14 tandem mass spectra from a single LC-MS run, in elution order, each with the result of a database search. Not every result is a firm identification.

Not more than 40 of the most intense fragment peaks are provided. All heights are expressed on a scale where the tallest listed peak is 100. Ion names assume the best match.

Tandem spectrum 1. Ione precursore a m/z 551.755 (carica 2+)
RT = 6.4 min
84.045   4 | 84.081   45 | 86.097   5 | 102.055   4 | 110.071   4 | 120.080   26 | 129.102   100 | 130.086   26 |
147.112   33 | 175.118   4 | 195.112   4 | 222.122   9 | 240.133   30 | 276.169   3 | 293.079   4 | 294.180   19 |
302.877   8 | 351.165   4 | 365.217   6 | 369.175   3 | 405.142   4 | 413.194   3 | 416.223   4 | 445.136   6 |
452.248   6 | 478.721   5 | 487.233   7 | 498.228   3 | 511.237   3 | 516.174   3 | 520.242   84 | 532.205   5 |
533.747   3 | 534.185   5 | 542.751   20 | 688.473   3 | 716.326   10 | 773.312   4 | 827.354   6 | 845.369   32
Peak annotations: 84.045 [Imm-E-H2O]; 84.081 [Imm-K-NH3]; 102.055 [a1]; 120.080 [Imm-F]; 129.102 [y1-H2O]; 130.086 [y1-NH3]; 147.112 [y1]; 240.133 [b2-H2O]; 276.169 [y2-H2O]; 293.079 [internal EM[Dioxidation]]; 294.180 [y2]; 365.217 [y3]; 369.175 [b3-H2O]; 452.248 [y4]; 478.721 [y8-NH3 2+]; 487.233 [y8 2+]; 532.205 [b4-H2O]; 542.751 [p-H2O 2+]; 716.326 [y6]; 827.354 [y7-H2O]; 845.369 [y7]
Putative peptide: EKEM[Dioxidation]TSAFK (good)
Mods: dioxidation on M4
Bond coverage: 7 of 8
Protein match: Methylcrotonoyl-CoA carboxylase subunit alpha, mitochondrial (Mccc1, Q99MR8)
Position in protein: 515-523
Order not fixed by the main ion series: M4-T5

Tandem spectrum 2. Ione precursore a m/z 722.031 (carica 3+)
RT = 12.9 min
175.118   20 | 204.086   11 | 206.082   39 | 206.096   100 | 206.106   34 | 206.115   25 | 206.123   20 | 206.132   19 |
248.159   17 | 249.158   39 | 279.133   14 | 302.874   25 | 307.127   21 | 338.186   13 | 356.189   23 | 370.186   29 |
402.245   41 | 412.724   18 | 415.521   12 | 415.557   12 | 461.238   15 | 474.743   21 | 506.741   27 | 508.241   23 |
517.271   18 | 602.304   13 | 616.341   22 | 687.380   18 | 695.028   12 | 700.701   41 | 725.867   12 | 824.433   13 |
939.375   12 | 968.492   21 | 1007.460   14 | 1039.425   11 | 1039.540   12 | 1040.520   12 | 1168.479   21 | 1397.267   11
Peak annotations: 175.118 [y1]; 370.186 [b6 2+]; 402.245 [y4]; 412.724 [y8 2+]; 506.741 [b8 2+]; 517.271 [y5]; 602.304 [b5]; 616.341 [y6]; 687.380 [y7]; 700.701 [p-CH4SO 3+]; 824.433 [y8]; 968.492 [y10]; 1039.540 [y11]
Putative peptide: RINM[Oxidation]AHLC[Carbamidomethyl]IAGSHAVN[Deamidated]GVAR (firm)
Mods: oxidation on M4, carbamidomethylation on C8 and deamidation on N16
Bond coverage: 11 of 19
Order not fixed by the main ion series: R1-A5, L7-C8, G11-S12, G17-A19

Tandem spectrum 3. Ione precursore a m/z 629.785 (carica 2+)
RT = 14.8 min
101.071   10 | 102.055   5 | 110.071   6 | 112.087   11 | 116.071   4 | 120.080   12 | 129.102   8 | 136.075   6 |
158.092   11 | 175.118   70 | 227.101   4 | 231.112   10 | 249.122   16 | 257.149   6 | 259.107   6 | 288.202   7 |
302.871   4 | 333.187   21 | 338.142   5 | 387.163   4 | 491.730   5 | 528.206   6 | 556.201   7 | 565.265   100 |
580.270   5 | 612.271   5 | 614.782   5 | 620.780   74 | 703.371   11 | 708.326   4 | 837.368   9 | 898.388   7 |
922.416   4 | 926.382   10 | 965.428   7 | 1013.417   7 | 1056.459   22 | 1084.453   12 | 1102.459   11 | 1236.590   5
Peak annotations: 101.071 [Imm-Q]; 102.055 [a1]; 112.087 [Imm-R-NH3]; 120.080 [Imm-F]; 158.092 [y1-NH3]; 175.118 [y1]; 249.122 [a2]; 259.107 [b2-H2O]; 333.187 [y3]; 387.163 [b3-H2O]; 491.730 [y8 2+]; 528.206 [a4]; 556.201 [b4]; 565.265 [y9 2+]; 620.780 [p-H2O 2+]; 703.371 [y6]; 837.368 [y7-NH3]; 898.388 [a7]; 926.382 [b7]; 965.428 [y8-NH3]; 1013.417 [b8]; 1056.459 [a9]; 1084.453 [b9]
Putative peptide: EFQEQLESAR + a sodium ion in place of a proton (+21.982 Da) (site open) (good)
Protein match: Methylcrotonoyl-CoA carboxylase subunit alpha, mitochondrial (Mccc1, Q99MR8)
Position in protein: 219-228

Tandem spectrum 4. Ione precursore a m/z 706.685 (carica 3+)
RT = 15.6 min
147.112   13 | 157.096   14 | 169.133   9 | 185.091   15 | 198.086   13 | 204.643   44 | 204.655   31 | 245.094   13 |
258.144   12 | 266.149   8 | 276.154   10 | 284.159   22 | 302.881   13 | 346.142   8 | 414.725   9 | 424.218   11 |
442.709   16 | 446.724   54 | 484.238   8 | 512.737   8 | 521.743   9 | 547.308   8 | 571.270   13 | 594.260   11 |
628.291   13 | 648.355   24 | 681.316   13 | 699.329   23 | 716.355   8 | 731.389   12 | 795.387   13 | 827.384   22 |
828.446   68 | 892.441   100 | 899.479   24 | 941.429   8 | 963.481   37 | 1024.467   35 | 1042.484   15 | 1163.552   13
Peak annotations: 147.112 [y1]; 157.096 [a2]; 185.091 [b2]; 245.094 [internal PM[Oxidation]]; 258.144 [y2-H2O]; 266.149 [b3-H2O]; 276.154 [y2]; 284.159 [b3]; 346.142 [internal PM[Oxidation]T]; 414.725 [y8-CH4SO 2+]; 424.218 [b5-H2O]; 446.724 [y8 2+]; 484.238 [internal PVSAE]; 547.308 [y5]; 571.270 [b6]; 628.291 [b7]; 648.355 [y6]; 681.316 [b8-H2O]; 699.329 [b8]; 731.389 [y7-CH4SO]; 795.387 [y7]; 827.384 [b9]; 828.446 [y8-CH4SO]; 892.441 [y8]; 899.479 [y9-CH4SO]; 941.429 [b11]; 963.481 [y9]; 1024.467 [b12-H2O]; 1042.484 [b12]
Putative peptide: SPVSAEGAQGGTIAPM[Oxidation]TGTIEK (good)
Mods: oxidation on M16
Bond coverage: 15 of 21
Protein match: Methylcrotonoyl-CoA carboxylase subunit alpha, mitochondrial (Mccc1, Q99MR8)
Position in protein: 634-655
Specificity: one end was not made by the enzyme
Order not fixed by the main ion series: S1-P2, S4-E6, G18-I20

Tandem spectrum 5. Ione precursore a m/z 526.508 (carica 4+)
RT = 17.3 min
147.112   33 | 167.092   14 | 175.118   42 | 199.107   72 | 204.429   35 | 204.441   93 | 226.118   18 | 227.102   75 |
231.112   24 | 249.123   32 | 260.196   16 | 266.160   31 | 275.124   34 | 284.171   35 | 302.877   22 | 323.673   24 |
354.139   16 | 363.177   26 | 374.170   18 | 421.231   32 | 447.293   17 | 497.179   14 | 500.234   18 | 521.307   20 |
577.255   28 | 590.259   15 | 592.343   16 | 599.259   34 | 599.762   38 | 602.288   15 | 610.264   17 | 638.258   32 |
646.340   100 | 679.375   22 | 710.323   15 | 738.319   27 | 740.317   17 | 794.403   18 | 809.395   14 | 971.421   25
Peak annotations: 147.112 [y1]; 199.107 [a2]; 227.102 [b2]; 266.160 [y2-H2O]; 284.171 [y2]; 323.673 [y5 2+]; 354.139 [internal HTD]; 363.177 [internal PQH]; 374.170 [b3]; 421.231 [y3]; 500.234 [internal PQHH]; 590.259 [b11-H2O 2+]; 599.259 [b11 2+]; 599.762 [b11 2+ 13C]; 646.340 [y5]
Putative peptide: PEFEAGNVHTDFIPQHHK (good)
Mods: none
Bond coverage: 7 of 17
Protein match: Methylcrotonoyl-CoA carboxylase subunit alpha, mitochondrial (Mccc1, Q99MR8)
Position in protein: 473-490
Specificity: one end was not made by the enzyme
Order not fixed by the main ion series: P1-E2, E4-D11, F12-I13, P14-Q15

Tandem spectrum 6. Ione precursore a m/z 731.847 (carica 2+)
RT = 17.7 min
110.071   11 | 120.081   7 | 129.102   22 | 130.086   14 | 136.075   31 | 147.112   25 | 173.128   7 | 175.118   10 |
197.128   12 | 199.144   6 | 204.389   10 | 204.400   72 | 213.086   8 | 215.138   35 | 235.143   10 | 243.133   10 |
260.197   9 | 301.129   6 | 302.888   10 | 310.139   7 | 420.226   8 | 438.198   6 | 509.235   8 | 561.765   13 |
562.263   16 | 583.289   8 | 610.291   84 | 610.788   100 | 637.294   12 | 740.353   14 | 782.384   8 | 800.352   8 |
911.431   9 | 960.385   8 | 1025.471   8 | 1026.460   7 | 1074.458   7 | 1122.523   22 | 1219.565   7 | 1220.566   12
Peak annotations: 129.102 [y1-H2O]; 130.086 [y1-NH3]; 136.075 [Imm-Y]; 147.112 [y1]; 213.086 [internal PD]; 215.138 [a2]; 243.133 [b2]; 260.197 [y2]; 310.139 [internal PPD]; 420.226 [y3]; 438.198 [internal PPDQ]; 509.235 [internal PPDQA]; 561.765 [y9 2+]; 562.263 [y9 2+ 13C]; 583.289 [y4]; 610.291 [y10 2+]; 610.788 [y10 2+ 13C]; 637.294 [internal PPDQAQ]; 782.384 [y6]; 1025.471 [y8]; 1122.523 [y9]; 1219.565 [y10]; 1220.566 [y10 13C]
Putative peptide: ELPPDQAQYC[Carbamidomethyl]IK with an M+1 precursor (speculative); alternatively ELPPDQ[Deamidated]AQYC[Carbamidomethyl]IK (speculative)
The extra dalton could be deamidation or an isotope peak.

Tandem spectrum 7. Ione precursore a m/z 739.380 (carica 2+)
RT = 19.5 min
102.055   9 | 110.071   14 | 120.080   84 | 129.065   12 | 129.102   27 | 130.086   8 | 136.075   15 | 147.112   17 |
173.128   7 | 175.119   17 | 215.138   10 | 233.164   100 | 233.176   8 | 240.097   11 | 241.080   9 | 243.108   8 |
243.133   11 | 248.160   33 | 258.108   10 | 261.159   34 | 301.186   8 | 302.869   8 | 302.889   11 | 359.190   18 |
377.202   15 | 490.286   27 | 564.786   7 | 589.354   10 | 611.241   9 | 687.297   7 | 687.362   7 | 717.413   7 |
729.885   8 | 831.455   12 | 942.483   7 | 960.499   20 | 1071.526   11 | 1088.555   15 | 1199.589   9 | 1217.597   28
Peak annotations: 102.055 [Imm-E]; 120.080 [Imm-F]; 129.102 [y1-H2O]; 130.086 [y1-NH3]; 147.112 [y1]; 215.138 [internal LE-CO]; 233.164 [a2]; 240.097 [internal EQ-H2O]; 243.108 [internal NQ]; 243.133 [internal LE]; 248.160 [y2]; 258.108 [internal EQ]; 261.159 [b2]; 359.190 [y3-H2O]; 377.202 [y3]; 490.286 [y4]; 589.354 [y5]; 717.413 [y6]; 831.455 [y7]; 942.483 [y8-H2O]; 960.499 [y8]; 1071.526 [y9-NH3]; 1088.555 [y9]; 1199.589 [y10-H2O]; 1217.597 [y10]
Putative peptide: FLEQQ[Deamidated]NQVLQ[Deamidated]TK (good)
Mods: deamidation on Q5 and deamidation on Q10
Bond coverage: 10 of 11
Order not fixed by the main ion series: F1-L2

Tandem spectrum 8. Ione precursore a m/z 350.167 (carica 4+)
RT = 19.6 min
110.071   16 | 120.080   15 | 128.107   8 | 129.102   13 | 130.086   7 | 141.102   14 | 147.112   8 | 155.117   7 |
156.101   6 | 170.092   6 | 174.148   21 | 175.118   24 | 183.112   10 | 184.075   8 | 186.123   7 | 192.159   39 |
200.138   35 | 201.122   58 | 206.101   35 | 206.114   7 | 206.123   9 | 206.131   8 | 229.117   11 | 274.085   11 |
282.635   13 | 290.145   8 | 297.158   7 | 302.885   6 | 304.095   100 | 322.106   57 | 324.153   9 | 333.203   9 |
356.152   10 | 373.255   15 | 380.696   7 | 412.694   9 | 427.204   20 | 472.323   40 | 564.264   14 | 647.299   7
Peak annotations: 110.071 [Imm-H]; 175.118 [y1]; 201.122 [a2]; 229.117 [b2]; 282.635 [y4 2+]; 290.145 [y2]; 324.153 [y5-CH4SO 2+]; 356.152 [y5 2+]; 380.696 [y6-CH4SO 2+]; 412.694 [y6 2+]; 427.204 [y3]; 564.264 [y4]; 647.299 [y5-CH4SO]
Putative peptide: DIVNMLM[Oxidation]HHDR with an M+1 precursor (firm)
Mods: oxidation on M7
Bond coverage: 7 of 10
Order not fixed by the main ion series: D1-I2, V3-M5

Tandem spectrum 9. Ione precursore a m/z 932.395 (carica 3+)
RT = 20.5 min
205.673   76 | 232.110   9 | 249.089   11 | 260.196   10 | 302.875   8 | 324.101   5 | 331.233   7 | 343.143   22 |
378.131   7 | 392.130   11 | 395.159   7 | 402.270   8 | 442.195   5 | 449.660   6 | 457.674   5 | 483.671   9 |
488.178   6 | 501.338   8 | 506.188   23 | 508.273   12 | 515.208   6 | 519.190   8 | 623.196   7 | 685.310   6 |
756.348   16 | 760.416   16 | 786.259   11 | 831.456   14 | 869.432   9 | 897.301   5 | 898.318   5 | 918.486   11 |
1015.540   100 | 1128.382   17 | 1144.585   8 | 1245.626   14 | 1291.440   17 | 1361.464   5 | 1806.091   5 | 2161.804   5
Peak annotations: 249.089 [b2]; 260.196 [y2]; 324.101 [internal YC[Carbamidomethyl]]; 331.233 [y3]; 378.131 [b3]; 392.130 [internal PMM[Dioxidation]]; 402.270 [y4]; 442.195 [b4-CH4SO]; 488.178 [b4-H2O]; 501.338 [y5]; 506.188 [b4]; 508.273 [y11 2+]; 515.208 [internal PSAGSD]; 623.196 [internal PMM[Dioxidation]C[Carbamidomethyl]A]; 760.416 [y8]; 786.259 [internal PMM[Dioxidation]C[Carbamidomethyl]AY]; 831.456 [y9]; 918.486 [y10]; 1015.540 [y11]; 1128.382 [b9]; 1144.585 [y12]; 1245.626 [y13]; 1291.440 [b10]; 2161.804 [b19-H2O]
Putative peptide: M[Oxidation]TEQPMM[Dioxidation]C[Carbamidomethyl]AYC[Carbamidomethyl]VTEPSAGSDVAAIK (tentative); alternatively M[Oxidation]TEQPM[Dioxidation]MC[Carbamidomethyl]AYC[Carbamidomethyl]VTEPSAGSDVAAIK (tentative)
Positional isomers that this scan does not fully resolve.
Protein match: Medium-chain specific acyl-CoA dehydrogenase, mitochondrial (Acadm, P45952)
Position in protein: 149-173

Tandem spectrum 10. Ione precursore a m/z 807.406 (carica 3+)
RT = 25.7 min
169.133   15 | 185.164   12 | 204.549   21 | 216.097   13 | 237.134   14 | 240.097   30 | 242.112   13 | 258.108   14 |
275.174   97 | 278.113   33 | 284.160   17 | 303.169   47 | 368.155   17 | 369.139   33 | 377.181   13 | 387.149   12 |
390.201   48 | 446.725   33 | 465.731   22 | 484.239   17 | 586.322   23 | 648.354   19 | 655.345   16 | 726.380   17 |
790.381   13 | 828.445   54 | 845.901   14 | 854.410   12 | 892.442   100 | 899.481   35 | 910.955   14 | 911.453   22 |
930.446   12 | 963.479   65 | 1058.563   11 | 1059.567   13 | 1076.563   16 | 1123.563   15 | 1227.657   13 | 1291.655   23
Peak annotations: 216.097 [internal GGT]; 237.134 [y4-NH3 2+]; 240.097 [internal AEG-H2O]; 258.108 [internal AEG]; 275.174 [a2]; 284.160 [internal SPV]; 303.169 [b2]; 390.201 [b3]; 446.725 [y8 2+]; 484.239 [internal PVSAE]; 586.322 [b5]; 648.354 [y6]; 655.345 [b6-H2O]; 726.380 [b7-H2O]; 828.445 [y8-CH4SO]; 892.442 [y8]; 899.481 [y9-CH4SO]; 930.446 [b9]; 963.479 [y9]; 1076.563 [y10]; 1227.657 [y13-CH4SO]; 1291.655 [y13]
Putative peptide: [Delta:H(2)C(2)]-YLSPVSAEGAQGGTIAPM[Oxidation]TGTIEK (tentative)

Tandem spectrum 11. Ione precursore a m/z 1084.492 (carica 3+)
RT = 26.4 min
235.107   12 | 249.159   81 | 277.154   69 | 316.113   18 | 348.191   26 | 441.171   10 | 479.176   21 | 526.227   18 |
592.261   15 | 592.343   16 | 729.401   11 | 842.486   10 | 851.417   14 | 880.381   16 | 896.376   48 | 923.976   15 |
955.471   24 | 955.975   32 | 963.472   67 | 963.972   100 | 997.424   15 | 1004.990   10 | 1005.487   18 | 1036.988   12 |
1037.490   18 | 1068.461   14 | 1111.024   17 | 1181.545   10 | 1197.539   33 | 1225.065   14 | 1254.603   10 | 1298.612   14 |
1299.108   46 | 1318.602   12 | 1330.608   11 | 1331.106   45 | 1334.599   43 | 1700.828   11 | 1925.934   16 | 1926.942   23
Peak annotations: 235.107 [internal YA]; 249.159 [a2]; 277.154 [b2]; 316.113 [internal AED]; 348.191 [b3]; 441.171 [internal PDNN]; 479.176 [internal YAED]; 526.227 [y4]; 592.261 [b5]; 896.376 [y8]; 963.472 [y19 2+]; 963.972 [y19 2+ 13C]; 997.424 [y9]; 1004.990 [y20-CH4SO 2+]; 1005.487 [y20-CH4SO 2+ 13C]; 1036.988 [y20 2+]; 1037.490 [y20 2+ 13C]; 1197.539 [y11]; 1298.612 [y25-CH4SO 2+]; 1330.608 [y25 2+]; 1334.599 [y12]; 1700.828 [y16]; 1925.934 [y19]; 1926.942 [y19 13C]
Putative peptide: IYAEDPDNNFM[Oxidation]PGAGPLVHLSTPSADM[Dioxidation]STR (speculative)

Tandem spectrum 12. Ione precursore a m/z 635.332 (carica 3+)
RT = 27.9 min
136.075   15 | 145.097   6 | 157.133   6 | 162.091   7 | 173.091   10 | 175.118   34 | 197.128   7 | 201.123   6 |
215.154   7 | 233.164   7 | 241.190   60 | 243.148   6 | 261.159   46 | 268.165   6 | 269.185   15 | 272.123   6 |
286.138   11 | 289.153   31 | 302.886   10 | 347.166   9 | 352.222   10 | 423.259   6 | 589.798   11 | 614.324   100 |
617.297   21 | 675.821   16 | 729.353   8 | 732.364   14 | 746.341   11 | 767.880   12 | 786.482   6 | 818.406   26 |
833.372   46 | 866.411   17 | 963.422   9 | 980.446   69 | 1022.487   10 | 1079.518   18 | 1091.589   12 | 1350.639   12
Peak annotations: 145.097 [internal TA-CO]; 173.091 [internal TA]; 175.118 [y1]; 241.190 [a2]; 268.165 [internal PAV]; 269.185 [b2]; 272.123 [internal GDV]; 286.138 [internal IGD]; 347.166 [y3]; 352.222 [b3-H2O]; 423.259 [b4-H2O]; 589.798 [y11 2+]; 614.324 [y6]; 675.821 [y13 2+]; 729.353 [y7]; 732.364 [y14 2+]; 767.880 [y15 2+]; 818.406 [y16 2+]; 866.411 [y8]; 963.422 [y9-NH3]; 980.446 [y9]; 1079.518 [y10]; 1350.639 [y13]
Putative peptide: [Acetyl]-LITAIGDVVNHDPAVGDR (fair)

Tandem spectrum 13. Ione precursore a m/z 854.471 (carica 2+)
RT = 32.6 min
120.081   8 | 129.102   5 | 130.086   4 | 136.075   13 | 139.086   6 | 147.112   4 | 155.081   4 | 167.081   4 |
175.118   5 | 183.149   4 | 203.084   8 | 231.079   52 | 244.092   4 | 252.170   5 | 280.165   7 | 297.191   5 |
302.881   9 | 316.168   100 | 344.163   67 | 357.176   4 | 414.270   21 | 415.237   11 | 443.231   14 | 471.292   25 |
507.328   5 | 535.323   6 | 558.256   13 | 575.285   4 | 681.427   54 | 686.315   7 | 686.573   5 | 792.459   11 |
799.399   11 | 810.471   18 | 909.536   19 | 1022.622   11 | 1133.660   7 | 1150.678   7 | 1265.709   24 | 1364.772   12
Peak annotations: 129.102 [y1-H2O]; 130.086 [y1-NH3]; 147.112 [y1]; 155.081 [internal GP]; 203.084 [a2]; 231.079 [b2]; 244.092 [internal DQ]; 316.168 [a3]; 344.163 [b3]; 357.176 [internal DQL]; 414.270 [y4]; 415.237 [a4]; 443.231 [b4]; 471.292 [y5]; 535.323 [internal PLGPGI]; 558.256 [b5]; 681.427 [y7]; 686.315 [b6]; 792.459 [y8-H2O]; 799.399 [b7]; 810.471 [y8]; 909.536 [y9]; 1022.622 [y10]; 1133.660 [y11-NH3]; 1150.678 [y11]; 1265.709 [y12]; 1364.772 [y13]
Putative peptide: [Acetyl]-MGLVDQLVEPLGPGIK (good)
Mods: acetylation on the N-terminus
Bond coverage: 11 of 15
Protein match: Trifunctional enzyme subunit alpha, mitochondrial (Hadha, Q8BMS1)
Position in protein: 215-230
Order not fixed by the main ion series: M1-G2, P10-L11, P13-I15

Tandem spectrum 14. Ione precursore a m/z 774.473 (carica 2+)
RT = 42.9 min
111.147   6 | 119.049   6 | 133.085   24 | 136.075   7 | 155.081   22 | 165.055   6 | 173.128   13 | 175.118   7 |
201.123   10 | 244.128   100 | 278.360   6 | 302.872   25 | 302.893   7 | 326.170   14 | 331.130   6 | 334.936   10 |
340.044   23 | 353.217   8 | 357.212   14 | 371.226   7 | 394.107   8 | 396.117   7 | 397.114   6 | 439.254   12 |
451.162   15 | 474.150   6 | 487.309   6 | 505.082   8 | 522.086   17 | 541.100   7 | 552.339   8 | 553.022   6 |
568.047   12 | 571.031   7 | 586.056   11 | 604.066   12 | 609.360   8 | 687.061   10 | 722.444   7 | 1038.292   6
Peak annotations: 173.128 [a2]; 201.123 [b2]; 244.128 [y3]; 326.170 [internal VPE]; 353.217 [b4-H2O]; 357.212 [y4]; 371.226 [b4]; 439.254 [internal PEVL]; 552.339 [internal PEVLL]; 609.360 [internal PEVLLG]
Putative peptide: TVLGVPEVLLGILPGA (tentative)

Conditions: organism=Mus musculus. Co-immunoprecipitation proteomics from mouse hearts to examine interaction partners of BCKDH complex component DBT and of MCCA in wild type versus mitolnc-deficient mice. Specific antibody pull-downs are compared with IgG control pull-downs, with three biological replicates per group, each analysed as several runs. Conditions of this sample: genotype: wild type; treatment: anti-MCCA antibody pull-down. The proteins were cleaved with trypsin. Fragmentation: HCD; instrument: Q Exactive.